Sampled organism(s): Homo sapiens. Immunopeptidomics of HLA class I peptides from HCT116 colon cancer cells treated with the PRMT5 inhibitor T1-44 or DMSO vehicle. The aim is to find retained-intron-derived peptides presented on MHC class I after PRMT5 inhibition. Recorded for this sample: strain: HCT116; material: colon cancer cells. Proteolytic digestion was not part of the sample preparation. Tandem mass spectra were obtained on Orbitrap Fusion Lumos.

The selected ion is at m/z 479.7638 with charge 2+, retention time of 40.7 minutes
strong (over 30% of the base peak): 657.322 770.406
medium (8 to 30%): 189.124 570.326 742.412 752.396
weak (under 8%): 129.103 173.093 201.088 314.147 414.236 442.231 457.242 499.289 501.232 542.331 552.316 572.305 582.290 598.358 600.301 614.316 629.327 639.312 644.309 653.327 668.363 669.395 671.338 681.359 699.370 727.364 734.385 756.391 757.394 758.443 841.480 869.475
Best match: AEKGDVGLVA (confidence 0.99)
Modifications: none; Theoretical neutral mass: 957.5131 Da; Error: -0.1 ppm; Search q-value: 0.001; Taxon: Homo sapiens; Residues the ladder does not order: A1-E2, K3-D5
Explained peaks: 189.12 y2, 758.44 y8, 201.09 b2, 501.23 b5, 600.30 b6, 657.32 b7, 770.41 b8, 869.48 b9, 582.29 b6-H2O, 639.31 b7-H2O, 752.40 b8-H2O, 173.09 a2, 572.31 a6, 629.33 a7, 742.41 a8, 841.48 a9